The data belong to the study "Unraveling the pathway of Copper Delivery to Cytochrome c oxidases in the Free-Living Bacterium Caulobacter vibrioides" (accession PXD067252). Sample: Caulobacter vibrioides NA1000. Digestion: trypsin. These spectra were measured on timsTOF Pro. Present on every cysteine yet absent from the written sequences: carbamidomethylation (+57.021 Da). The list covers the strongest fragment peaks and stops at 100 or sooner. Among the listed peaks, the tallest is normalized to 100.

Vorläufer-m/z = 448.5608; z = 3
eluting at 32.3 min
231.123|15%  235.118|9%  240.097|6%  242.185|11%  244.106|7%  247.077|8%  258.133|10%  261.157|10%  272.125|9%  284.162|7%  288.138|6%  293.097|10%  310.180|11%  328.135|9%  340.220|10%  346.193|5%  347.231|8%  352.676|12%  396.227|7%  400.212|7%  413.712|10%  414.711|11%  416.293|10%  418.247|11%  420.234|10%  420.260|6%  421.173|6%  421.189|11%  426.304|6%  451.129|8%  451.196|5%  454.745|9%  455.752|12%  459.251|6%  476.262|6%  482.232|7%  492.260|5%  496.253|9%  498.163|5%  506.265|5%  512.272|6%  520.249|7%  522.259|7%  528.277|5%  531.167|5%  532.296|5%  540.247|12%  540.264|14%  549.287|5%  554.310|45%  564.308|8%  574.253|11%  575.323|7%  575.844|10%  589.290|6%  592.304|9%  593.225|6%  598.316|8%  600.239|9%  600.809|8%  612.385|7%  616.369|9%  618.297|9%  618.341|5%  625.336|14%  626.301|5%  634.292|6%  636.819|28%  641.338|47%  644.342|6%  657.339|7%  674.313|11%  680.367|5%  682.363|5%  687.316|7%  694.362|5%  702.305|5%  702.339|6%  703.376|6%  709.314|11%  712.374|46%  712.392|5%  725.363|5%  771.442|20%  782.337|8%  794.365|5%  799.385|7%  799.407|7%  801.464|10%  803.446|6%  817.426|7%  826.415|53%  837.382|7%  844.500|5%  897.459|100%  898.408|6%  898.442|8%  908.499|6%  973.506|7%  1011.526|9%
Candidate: ADFLANASHELR 0.99
Mods: none | Chemical formula: C58H90N18O19 | Monoisotopic mass: 1342.6630 Da | Precursor error: -1.8 ppm | Intensity explained: 32% | Source protein: histidine kinase (phoR, A0A0H3C6G0)
Peak identities: {"413.712": "y7^2", "554.310": "y4", "636.819": "y11^2", "641.338": "y5", "694.362": "y6-H2O", "712.374": "y6", "826.415": "y7", "897.459": "y8"}